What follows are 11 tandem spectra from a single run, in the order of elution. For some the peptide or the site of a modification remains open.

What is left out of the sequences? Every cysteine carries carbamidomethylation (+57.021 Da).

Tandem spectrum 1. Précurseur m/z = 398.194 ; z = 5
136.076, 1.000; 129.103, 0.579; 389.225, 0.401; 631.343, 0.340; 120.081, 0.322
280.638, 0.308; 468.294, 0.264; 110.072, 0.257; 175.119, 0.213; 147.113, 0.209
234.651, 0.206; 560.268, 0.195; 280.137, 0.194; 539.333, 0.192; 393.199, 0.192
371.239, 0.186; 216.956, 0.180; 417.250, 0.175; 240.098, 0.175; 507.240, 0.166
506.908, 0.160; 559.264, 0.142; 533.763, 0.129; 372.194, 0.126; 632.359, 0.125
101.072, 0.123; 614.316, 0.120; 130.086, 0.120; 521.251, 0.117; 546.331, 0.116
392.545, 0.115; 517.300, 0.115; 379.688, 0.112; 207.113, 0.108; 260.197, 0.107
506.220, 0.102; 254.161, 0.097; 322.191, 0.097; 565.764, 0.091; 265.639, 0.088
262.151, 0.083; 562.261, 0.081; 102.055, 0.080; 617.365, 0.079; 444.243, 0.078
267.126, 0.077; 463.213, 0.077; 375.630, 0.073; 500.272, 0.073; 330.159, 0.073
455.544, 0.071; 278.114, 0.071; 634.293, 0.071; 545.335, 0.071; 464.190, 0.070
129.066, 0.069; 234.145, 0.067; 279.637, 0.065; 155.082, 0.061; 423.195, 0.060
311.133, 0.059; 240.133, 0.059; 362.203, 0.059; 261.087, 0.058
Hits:
1) KADGPPGPHDGGDRPSAEAR, 0.90
Share of listed intensity explained: 12%
Bond coverage: 5 of 19
From protein: TBC1 domain family member 10B (TBC1D10B, Q4KMP7)
Residues whose order the peaks leave open: K1-P5, P6-G7, D10-A19
Explained peaks:
m/z 102.055: imm(E)
m/z 110.072: imm(H)
m/z 175.119: y1
m/z 423.195: y12^3
m/z 455.544: y13^3
m/z 506.908: y15^3
m/z 507.240: y15^3 13C
m/z 565.764: y11^2
m/z 634.293: y12^2

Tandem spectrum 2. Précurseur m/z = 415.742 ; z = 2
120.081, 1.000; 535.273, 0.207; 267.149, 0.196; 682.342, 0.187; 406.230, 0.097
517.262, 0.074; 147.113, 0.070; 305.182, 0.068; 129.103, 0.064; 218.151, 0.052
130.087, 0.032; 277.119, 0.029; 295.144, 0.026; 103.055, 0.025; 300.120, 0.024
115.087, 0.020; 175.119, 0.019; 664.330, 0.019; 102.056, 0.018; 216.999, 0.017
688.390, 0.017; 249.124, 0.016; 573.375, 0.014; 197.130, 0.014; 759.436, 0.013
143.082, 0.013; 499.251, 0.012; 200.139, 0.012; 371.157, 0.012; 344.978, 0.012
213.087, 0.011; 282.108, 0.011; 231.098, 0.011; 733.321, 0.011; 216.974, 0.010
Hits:
1) AGESVVLR, 0.80
2) KPAQTASK, 0.05
3) other, 0.15
Explained peaks for the first candidate:
m/z 102.056: imm(E)
m/z 175.119: y1
m/z 573.375: y5
m/z 759.436: y7
Probable co-eluting peptide: FFETSAK (2+), giving y1 147.113, y2 218.151, b2 295.144, y3 305.182, y4 406.230, y5 535.273, y6 682.342

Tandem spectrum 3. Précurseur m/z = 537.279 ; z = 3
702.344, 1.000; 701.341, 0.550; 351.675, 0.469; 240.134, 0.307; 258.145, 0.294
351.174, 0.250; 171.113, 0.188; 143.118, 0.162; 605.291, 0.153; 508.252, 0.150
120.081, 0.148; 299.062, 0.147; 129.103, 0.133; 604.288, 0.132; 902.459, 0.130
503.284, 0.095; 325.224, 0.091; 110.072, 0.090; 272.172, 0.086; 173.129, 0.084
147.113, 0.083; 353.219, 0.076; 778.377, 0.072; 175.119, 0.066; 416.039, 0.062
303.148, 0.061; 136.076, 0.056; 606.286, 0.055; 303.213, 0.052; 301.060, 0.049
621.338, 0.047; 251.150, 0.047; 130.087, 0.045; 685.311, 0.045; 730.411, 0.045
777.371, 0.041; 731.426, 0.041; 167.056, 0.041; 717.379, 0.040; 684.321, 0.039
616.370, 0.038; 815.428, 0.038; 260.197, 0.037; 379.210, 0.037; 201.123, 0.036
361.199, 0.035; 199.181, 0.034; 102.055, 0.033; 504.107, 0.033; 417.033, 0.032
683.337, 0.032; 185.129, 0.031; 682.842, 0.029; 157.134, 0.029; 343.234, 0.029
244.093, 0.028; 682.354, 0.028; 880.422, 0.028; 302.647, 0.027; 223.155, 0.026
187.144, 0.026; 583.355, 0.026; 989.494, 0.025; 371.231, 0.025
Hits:
1) HIQELSGDNIDQIK, 0.99
Share of listed intensity explained: 18%
Bond coverage: 10 of 13
From protein: Uroporphyrinogen-III synthase (Mgu, P10746)
Residues whose order the peaks leave open: H1-I2, G7-D8, D11-Q12
Explained peaks:
m/z 102.055: imm(E)
m/z 110.072: imm(H)
m/z 129.103: y1-H2O
m/z 130.087: y1-NH3
m/z 147.113: y1
m/z 223.155: a2
m/z 251.150: b2
m/z 260.197: y2
m/z 361.199: b3-H2O
m/z 371.231: y3-NH3
m/z 379.210: b3
m/z 503.284: y4
m/z 508.252: b4
m/z 616.370: y5
m/z 621.338: b5
m/z 730.411: y6
m/z 880.422: b8
m/z 902.459: y8
m/z 989.494: y9

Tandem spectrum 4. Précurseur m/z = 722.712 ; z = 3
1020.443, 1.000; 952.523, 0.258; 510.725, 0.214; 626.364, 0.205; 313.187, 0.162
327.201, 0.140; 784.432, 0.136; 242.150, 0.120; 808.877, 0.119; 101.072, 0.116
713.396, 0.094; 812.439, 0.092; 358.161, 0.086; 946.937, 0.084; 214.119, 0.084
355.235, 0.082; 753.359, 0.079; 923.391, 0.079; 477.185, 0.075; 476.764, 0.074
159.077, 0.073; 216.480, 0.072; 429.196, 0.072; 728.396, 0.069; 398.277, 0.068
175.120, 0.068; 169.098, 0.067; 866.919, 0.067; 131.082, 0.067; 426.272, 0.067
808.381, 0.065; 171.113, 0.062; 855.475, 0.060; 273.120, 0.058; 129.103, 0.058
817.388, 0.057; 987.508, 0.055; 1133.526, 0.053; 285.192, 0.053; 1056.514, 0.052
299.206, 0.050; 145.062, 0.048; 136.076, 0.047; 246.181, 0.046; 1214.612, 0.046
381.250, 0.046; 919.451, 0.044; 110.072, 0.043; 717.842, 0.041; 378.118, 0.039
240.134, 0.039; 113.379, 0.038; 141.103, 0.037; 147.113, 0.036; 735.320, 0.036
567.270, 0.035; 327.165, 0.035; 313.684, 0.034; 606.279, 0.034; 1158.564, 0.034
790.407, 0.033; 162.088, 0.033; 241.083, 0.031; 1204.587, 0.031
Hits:
1) SASDINLKGEAQPAASPGPSLR, 0.90
Share of listed intensity explained: 26%
Bond coverage: 7 of 21
From protein: SH3 and multiple ankyrin repeat domains protein 3 (SHANK3, Q9BYB0)
Residues whose order the peaks leave open: S1-A2, S3-Q12, P17-L21
Explained peaks:
m/z 101.072: imm(Q)
m/z 131.082: a2
m/z 159.077: b2
m/z 175.120: y1
m/z 240.134: PAA internal
m/z 299.206: LKG internal
m/z 313.684: y6^2
m/z 327.165: PAAS internal
m/z 476.764: y10^2
m/z 626.364: y6
m/z 713.396: y7
m/z 784.432: y8
m/z 855.475: y9
m/z 952.523: y10
m/z 987.508: b21-H2O^2
m/z 1214.612: b12
Probable co-eluting peptide: VAAALPGMESTQDR (2+), giving b2 171.113, b3 242.150, b4 313.187, b5 426.272, y8 923.391, y9 1020.443, y10 1133.526

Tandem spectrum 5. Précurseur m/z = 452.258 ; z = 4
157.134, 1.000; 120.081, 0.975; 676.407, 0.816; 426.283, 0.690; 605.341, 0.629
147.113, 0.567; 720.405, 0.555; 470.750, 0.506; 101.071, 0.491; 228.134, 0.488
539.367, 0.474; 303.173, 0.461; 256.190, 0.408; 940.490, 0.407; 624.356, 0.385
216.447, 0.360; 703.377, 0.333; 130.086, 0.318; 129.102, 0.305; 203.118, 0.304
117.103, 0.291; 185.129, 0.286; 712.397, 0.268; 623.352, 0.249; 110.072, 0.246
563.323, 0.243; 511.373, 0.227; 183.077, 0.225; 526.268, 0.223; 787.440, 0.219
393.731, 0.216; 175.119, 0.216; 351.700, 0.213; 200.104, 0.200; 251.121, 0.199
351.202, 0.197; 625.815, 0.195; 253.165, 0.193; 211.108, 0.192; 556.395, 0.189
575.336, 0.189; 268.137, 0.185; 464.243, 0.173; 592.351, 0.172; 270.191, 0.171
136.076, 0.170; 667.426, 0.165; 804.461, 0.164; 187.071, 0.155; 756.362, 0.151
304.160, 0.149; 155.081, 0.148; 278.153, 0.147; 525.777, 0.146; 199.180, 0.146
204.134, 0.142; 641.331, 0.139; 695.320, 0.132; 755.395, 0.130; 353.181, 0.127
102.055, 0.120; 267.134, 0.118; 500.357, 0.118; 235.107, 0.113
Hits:
1) IRVGLQAQPMHSELVK, 0.99
Share of listed intensity explained: 33%
Bond coverage: 8 of 15
From protein: Ankyrin-2 (ANK2, Q01484)
Residues whose order the peaks leave open: I1-R2, V3-G4, A7-Q8, P9-M10, S12-V15
Explained peaks:
m/z 101.071: imm(Q)
m/z 102.055: imm(E)
m/z 110.072: imm(H)
m/z 129.102: y1-H2O
m/z 130.086: y1-NH3
m/z 147.113: y1
m/z 253.165: b2-NH3
m/z 270.191: b2
m/z 426.283: b4
m/z 470.750: y8^2
m/z 511.373: a5
m/z 525.777: y9-H2O^2
m/z 526.268: y9-NH3^2
m/z 539.367: b5
m/z 575.336: y5
m/z 625.815: y11-NH3^2
m/z 667.426: b6
m/z 695.320: PMHSEL internal
m/z 712.397: y6
m/z 940.490: y8

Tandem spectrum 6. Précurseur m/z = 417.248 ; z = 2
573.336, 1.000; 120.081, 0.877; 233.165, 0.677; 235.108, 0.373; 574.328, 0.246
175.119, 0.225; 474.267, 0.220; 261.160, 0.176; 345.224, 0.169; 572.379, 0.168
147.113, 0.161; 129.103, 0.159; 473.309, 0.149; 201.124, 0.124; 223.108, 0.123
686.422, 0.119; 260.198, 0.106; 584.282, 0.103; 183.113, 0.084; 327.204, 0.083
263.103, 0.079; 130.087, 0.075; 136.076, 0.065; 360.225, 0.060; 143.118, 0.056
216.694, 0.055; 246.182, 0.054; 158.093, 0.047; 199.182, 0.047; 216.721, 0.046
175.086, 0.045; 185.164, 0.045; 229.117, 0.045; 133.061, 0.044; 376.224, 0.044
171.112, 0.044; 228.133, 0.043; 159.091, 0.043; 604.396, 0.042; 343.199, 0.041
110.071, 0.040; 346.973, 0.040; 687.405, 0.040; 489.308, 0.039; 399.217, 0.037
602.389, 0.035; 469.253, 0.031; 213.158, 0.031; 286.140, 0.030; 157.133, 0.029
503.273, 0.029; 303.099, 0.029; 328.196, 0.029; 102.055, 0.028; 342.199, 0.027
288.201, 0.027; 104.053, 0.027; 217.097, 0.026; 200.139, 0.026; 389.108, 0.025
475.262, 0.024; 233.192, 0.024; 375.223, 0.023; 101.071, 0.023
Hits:
1) FIVEGLR, 0.99
Share of listed intensity explained: 57%
Bond coverage: 6 of 6
From protein: STE20-related kinase adapter protein alpha (STRADA, Q7RTN6)
Residues whose order the peaks leave open: none
Explained peaks:
m/z 102.055: imm(E)
m/z 120.081: imm(F)
m/z 143.118: GL-CO internal
m/z 158.093: y1-NH3
m/z 171.112: GL internal
m/z 175.119: y1
m/z 185.164: IV-CO internal
m/z 201.124: VE-CO internal
m/z 213.158: IV internal
m/z 229.117: VE internal
m/z 233.165: a2
m/z 261.160: b2
m/z 286.140: VEG internal
m/z 288.201: y2
m/z 328.196: y3-NH3
m/z 345.224: y3
m/z 360.225: b3
m/z 474.267: y4
m/z 573.336: y5
m/z 686.422: y6

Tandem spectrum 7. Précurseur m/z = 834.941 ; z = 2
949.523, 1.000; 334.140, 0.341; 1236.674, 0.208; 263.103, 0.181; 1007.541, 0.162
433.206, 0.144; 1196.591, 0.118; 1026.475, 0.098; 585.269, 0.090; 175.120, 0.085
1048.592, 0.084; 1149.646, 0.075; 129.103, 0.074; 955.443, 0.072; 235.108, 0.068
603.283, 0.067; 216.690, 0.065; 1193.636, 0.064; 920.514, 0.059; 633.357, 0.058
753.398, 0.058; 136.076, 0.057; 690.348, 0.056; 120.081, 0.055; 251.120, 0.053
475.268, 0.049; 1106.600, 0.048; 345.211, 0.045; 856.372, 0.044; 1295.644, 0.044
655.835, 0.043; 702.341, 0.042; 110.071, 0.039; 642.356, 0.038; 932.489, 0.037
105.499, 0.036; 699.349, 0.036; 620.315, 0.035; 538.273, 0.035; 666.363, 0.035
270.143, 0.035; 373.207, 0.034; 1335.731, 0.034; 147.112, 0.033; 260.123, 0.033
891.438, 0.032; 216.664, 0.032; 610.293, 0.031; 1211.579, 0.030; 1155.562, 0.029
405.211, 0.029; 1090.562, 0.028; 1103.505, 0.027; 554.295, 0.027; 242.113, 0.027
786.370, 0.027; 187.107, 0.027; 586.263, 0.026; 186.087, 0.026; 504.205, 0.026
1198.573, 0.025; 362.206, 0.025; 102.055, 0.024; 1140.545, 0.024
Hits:
1) DFAVSTVPVSGPSHLR, 0.99
Share of listed intensity explained: 57%
Bond coverage: 9 of 15
From protein: Putative hydrolase DDAH2 (DDAH2, O95865)
Residues whose order the peaks leave open: D1-F2, P8-V9, G11-L15
Explained peaks:
m/z 110.071: imm(H)
m/z 120.081: imm(F)
m/z 175.120: y1
m/z 187.107: VS internal
m/z 235.108: a2
m/z 242.113: SGP internal
m/z 263.103: b2
m/z 334.140: b3
m/z 405.211: a4
m/z 433.206: b4
m/z 475.268: y9^2
m/z 603.283: b6-H2O
m/z 666.363: y6
m/z 702.341: b7-H2O
m/z 753.398: y7
m/z 932.489: y9-NH3
m/z 949.523: y9
m/z 1048.592: y10
m/z 1149.646: y11
m/z 1236.674: y12
m/z 1335.731: y13

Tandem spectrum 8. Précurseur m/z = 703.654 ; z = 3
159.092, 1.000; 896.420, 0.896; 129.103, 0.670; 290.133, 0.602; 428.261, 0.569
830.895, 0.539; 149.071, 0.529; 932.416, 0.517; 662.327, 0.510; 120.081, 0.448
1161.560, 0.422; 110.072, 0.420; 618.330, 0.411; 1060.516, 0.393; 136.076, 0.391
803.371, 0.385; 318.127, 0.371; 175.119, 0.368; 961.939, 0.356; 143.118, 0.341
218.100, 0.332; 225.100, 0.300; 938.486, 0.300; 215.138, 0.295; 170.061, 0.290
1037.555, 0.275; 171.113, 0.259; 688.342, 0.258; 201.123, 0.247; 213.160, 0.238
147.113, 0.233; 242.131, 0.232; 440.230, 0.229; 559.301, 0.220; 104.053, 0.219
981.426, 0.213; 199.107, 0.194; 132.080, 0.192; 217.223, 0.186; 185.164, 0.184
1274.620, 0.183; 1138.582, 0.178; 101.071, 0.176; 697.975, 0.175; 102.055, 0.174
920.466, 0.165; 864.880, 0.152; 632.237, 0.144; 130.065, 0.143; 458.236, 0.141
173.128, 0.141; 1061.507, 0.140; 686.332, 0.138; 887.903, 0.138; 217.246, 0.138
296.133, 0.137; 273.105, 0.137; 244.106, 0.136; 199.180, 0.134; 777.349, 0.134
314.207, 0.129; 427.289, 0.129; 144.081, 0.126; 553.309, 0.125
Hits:
1) WMMGAEELTKEDEMPVGR, 0.99
Share of listed intensity explained: 44%
Bond coverage: 12 of 17
From protein: Receptor-type tyrosine-protein phosphatase F (PTPRF, P10586)
Residues whose order the peaks leave open: G4-E7, P15-G17
Explained peaks:
m/z 102.055: imm(E)
m/z 104.053: imm(M)
m/z 159.092: imm(W)
m/z 175.119: y1
m/z 215.138: LT internal
m/z 290.133: a2
m/z 318.127: b2
m/z 428.261: y4
m/z 559.301: y5
m/z 688.342: y6
m/z 697.975: prec-NH3^3
m/z 803.371: y7
m/z 830.895: y15^2
m/z 887.903: y16-NH3^2
m/z 896.420: y16^2
m/z 932.416: y8
m/z 961.939: y17^2
m/z 1060.516: y9
m/z 1161.560: y10
m/z 1274.620: y11

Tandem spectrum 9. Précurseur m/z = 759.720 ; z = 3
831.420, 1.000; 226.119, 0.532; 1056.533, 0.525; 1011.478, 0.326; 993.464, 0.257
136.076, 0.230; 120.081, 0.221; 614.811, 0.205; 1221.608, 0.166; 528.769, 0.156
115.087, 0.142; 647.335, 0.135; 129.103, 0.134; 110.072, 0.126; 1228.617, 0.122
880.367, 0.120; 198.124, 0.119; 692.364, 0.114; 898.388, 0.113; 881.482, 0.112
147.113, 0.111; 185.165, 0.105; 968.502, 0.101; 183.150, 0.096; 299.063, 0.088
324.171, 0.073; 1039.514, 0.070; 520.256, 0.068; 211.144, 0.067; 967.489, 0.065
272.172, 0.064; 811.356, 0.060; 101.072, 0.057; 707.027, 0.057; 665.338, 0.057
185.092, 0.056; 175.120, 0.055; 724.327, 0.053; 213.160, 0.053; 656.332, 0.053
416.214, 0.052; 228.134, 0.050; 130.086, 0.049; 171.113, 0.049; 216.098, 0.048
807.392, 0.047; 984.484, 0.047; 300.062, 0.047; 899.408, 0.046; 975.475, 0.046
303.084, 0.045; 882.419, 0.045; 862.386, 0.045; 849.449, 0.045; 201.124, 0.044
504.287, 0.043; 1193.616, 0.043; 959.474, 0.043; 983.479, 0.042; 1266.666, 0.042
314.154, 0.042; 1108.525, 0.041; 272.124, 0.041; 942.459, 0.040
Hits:
1) LQTHDESSLPLPQPSPFMPR, 0.99
Share of listed intensity explained: 66%
Bond coverage: 11 of 19
From protein: Regulating synaptic membrane exocytosis protein 1 (RIMS1, Q86UR5)
Residues whose order the peaks leave open: L1-E6, P14-S15, P16-M18
Explained peaks:
m/z 101.072: imm(Q)
m/z 110.072: imm(H)
m/z 120.081: imm(F)
m/z 175.120: y1
m/z 183.150: LP-CO internal
m/z 185.092: PS internal
m/z 198.124: PQ-CO internal
m/z 201.124: SL internal
m/z 211.144: LP internal
m/z 226.119: PQ internal
m/z 272.172: y2
m/z 324.171: y5^2
m/z 416.214: y7^2
m/z 520.256: y9-NH3^2
m/z 528.769: y9^2
m/z 647.335: y5
m/z 724.327: b6
m/z 807.392: b15-NH3^2
m/z 811.356: b7
m/z 831.420: y7
m/z 898.388: b8
m/z 942.459: y8-NH3
m/z 959.474: y8
m/z 983.479: a9
m/z 984.484: a9 13C
m/z 993.464: b9-H2O
m/z 1011.478: b9
m/z 1039.514: y9-NH3
m/z 1056.533: y9
m/z 1108.525: b10
m/z 1193.616: a11
m/z 1221.608: b11
m/z 1266.666: y11

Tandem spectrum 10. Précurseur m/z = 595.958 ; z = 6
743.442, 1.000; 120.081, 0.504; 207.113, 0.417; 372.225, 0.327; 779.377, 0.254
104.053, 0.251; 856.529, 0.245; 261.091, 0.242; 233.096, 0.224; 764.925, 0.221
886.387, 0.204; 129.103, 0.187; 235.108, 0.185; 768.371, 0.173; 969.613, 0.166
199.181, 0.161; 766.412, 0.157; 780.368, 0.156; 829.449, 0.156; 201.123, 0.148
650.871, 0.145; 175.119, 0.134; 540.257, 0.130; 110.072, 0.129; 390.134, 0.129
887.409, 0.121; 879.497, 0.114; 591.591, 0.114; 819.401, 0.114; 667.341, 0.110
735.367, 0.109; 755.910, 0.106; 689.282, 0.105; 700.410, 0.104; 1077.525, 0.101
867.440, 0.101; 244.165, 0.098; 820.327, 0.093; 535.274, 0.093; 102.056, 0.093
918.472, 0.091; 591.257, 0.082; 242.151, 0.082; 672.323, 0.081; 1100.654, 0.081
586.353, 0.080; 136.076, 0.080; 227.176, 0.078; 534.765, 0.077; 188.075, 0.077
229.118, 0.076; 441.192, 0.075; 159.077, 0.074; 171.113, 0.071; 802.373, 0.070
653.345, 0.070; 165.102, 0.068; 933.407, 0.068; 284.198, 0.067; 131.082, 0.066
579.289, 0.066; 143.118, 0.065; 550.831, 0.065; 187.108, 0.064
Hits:
1) SFLLSAPYSHYHLGLLPDSEMTSHSQHSTATR, 0.60
2) other, 0.40
Explained peaks:
m/z 102.056: imm(E)
m/z 104.053: imm(M)
m/z 110.072: imm(H)
m/z 120.081: imm(F)
m/z 136.076: imm(Y)
m/z 165.102: y3-H2O^2
m/z 175.119: y1
m/z 207.113: a2
m/z 235.108: b2
m/z 284.198: LGL internal
m/z 591.257: y16^3
m/z 591.591: y16^3 13C
m/z 886.387: y16^2

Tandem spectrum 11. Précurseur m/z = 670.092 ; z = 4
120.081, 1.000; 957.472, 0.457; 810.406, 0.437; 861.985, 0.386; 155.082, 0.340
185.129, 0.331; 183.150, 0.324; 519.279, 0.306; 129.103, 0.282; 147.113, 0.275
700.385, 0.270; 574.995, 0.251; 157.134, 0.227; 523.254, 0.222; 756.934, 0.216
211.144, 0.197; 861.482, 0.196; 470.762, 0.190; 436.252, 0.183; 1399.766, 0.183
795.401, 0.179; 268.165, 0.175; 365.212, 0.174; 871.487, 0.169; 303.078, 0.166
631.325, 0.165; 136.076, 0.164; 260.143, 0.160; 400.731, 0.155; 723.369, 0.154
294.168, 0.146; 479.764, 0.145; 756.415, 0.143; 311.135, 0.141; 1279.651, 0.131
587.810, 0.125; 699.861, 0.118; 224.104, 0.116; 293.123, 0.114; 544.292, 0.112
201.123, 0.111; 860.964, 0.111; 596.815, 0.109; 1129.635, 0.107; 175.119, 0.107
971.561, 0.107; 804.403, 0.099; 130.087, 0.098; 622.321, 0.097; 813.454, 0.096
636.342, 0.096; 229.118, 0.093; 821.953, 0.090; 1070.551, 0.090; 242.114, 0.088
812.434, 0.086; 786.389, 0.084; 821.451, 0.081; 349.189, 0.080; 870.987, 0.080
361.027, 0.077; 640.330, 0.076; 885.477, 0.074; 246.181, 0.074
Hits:
1) RHPQPLAASFSSPGSSLFSSLSSAMK, 0.99
Share of listed intensity explained: 67%
Bond coverage: 16 of 25
From protein: Synapsin-3 (SYN3, O14994)
Residues whose order the peaks leave open: R1-H2, P3-Q4, P5-L6, F10-S11, P13-S16, A24-M25
Explained peaks:
m/z 120.081: imm(F)
m/z 129.103: y1-H2O
m/z 130.087: y1-NH3
m/z 147.113: y1
m/z 155.082: PG internal
m/z 157.134: LA-CO internal
m/z 183.150: PL-CO internal
m/z 185.129: LA internal
m/z 201.123: SL internal
m/z 211.144: PL internal
m/z 224.104: SPG-H2O internal
m/z 242.114: SPG internal
m/z 260.143: b4^2
m/z 294.168: b2
m/z 349.189: y3
m/z 365.212: b6^2
m/z 400.731: b7^2
m/z 436.252: b8^2
m/z 470.762: b9-H2O^2
m/z 479.764: b9^2
m/z 519.279: b4
m/z 523.254: y5
m/z 544.292: b10-H2O^2
m/z 587.810: b11-H2O^2
m/z 596.815: b11^2
m/z 631.325: b12-H2O^2
m/z 636.342: y6
m/z 640.330: b12^2
m/z 699.861: y14^2
m/z 723.369: y7
m/z 795.401: b16-H2O^2
m/z 804.403: b16^2
m/z 810.406: y8
m/z 871.487: b8
m/z 957.472: y9
m/z 1070.551: y10
m/z 1279.651: b12

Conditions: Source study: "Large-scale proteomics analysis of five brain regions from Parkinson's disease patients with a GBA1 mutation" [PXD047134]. The sample comes from Homo sapiens. Recorded for this sample: material: brain tissue; clinical group: idiopathic Parkinson's disease. Proteolysis: trypsin. Measured on Q Exactive HF (HCD).